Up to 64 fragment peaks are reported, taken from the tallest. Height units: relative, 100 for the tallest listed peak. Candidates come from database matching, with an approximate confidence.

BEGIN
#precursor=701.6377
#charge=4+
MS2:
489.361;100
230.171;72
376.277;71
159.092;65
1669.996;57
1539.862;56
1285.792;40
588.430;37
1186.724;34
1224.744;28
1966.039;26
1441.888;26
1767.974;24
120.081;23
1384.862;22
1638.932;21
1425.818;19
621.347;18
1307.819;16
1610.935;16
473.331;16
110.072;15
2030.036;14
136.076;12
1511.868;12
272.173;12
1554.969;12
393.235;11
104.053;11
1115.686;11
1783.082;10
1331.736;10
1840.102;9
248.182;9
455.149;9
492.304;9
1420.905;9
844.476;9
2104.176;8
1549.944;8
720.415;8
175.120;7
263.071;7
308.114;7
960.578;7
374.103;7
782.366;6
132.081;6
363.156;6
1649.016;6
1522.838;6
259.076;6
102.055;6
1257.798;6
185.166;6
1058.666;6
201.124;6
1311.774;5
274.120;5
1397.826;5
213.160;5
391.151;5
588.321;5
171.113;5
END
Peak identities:
- 376.277: y1
- 489.361: y2
- 588.430: y3
- 393.235: b1
- 492.304: b2
- 621.347: b3
- 720.415: b4
- 1224.744: b6
- 1311.774: b7
- 1425.818: b8
- 1539.862: b9
- 1638.932: b10
- 1767.974: b11
- 2030.036: b13
- 1522.838: b9-NH3
- 1966.039: b13-CH4SO
- 1397.826: a8
- 1511.868: a9
- 1610.935: a10
- 185.166: internal VL-CO
- 213.160: internal VL
- 263.071: internal M[Oxidation]D
- 102.055: imm. E
- 104.053: imm. M
- 120.081: imm. F
- 136.076: imm. Y
- 159.092: imm. W
- 230.171: whole tag
Putative peptide: [TMT6plex]-YVEVFK[TMT6plex]SNNVEM[Oxidation]DWVLK[TMT6plex]
ID confidence: 98%
Alternatives: n/a
Theoretical neutral mass: 2802.5235 Da; Mass error: -0.6 ppm; Intensity explained: 61%; Cleavages seen: 14 of 16; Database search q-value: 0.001; Protein: Heterogeneous nuclear ribonucleoprotein H (HNRNPH1, P31943); Protein positions: 82-98; Species: Homo sapiens; Precursor neutral mass: 2802.522 Da; Order not fixed by the main ion series: F5-K6, M12-D13

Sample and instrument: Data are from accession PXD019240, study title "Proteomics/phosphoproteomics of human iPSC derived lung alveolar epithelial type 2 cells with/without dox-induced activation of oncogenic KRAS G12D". The sample was obtained from Homo sapiens. Recorded for this sample: strain: iPSC line with NKX2-1 GFP and SFTPC tdTomato reporters; material: iPSC-derived alveolar epithelial type 2 cells; genotype: doxycycline-inducible KRAS G12D in AAVS1; extract: whole proteome; tmt mix: doxycycline vs vehicle. Cleaved with trypsin. The mass spectrometer was Q Exactive HF-X. Where isotope peaks gave a fragment's charge, it was converted to its singly charged m/z.